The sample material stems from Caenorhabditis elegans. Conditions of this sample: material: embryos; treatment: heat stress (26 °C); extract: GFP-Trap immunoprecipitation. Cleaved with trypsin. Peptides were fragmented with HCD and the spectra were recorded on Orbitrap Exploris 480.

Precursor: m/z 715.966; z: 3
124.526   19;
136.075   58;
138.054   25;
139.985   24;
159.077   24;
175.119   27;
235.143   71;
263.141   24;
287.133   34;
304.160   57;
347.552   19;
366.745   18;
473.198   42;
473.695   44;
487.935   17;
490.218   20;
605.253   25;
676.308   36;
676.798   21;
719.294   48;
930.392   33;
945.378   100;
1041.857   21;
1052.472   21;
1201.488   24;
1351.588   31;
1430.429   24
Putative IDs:
1. TGQFNSHWNEPENDADER (highly likely, 90%)
PTMs: none
Calculated monoisotopic mass: 2144.8784 Da
Source protein: MYG1 protein C27H6.8 (C27H6.8, O17606)
Position in protein: 155-172
Neutral mass: 2144.876 Da
Explained peaks:
ion	m/z
b2	159.08
y1	175.12
b3	287.13
y2	304.16
y8++	473.20
y8++ isotope	473.70
y4	490.22
y5	605.25
y6	719.29
y15++	930.39
y8	945.38
b10	1201.49